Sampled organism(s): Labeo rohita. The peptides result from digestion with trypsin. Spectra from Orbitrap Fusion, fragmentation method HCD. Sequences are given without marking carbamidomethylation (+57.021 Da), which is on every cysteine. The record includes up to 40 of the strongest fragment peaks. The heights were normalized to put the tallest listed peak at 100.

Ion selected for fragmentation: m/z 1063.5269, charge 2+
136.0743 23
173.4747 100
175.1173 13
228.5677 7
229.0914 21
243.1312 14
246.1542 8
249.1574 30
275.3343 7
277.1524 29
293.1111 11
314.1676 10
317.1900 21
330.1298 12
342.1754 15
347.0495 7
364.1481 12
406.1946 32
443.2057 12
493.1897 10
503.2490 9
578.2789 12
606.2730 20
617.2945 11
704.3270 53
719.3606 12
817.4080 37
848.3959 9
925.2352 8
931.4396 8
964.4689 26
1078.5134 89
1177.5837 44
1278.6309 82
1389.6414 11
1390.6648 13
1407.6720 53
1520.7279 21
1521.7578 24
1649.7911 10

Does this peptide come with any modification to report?
No, none to report.

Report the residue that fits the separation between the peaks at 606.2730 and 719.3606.
Peak-to-peak difference 113.0876; matches leucine or isoleucine (L/I), residue mass 113.0841.

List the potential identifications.
LYEAELETVNFISNADAAR
Probability correct: 99%

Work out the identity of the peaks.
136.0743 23 immonium Y
173.4747 100 n/a
175.1173 13 y1
228.5677 7 n/a
229.0914 21 n/a
243.1312 14 int. EL
246.1542 8 y2
249.1574 30 a2
275.3343 7 n/a
277.1524 29 b2
293.1111 11 int. YE
314.1676 10 int. AEL
317.1900 21 y3
330.1298 12 n/a
342.1754 15 n/a
347.0495 7 n/a
364.1481 12 int. YEA
406.1946 32 b3
443.2057 12 n/a
493.1897 10 int. YEAE
503.2490 9 y5
578.2789 12 a5
606.2730 20 b5
617.2945 11 y6
704.3270 53 y7
719.3606 12 b6
817.4080 37 y8
848.3959 9 b7
925.2352 8 n/a
931.4396 8 b8-H2O
964.4689 26 y9
1078.5134 89 y10
1177.5837 44 y11
1278.6309 82 y12
1389.6414 11 n/a
1390.6648 13 n/a
1407.6720 53 y13
1520.7279 21 n/a
1521.7578 24 n/a
1649.7911 10 y15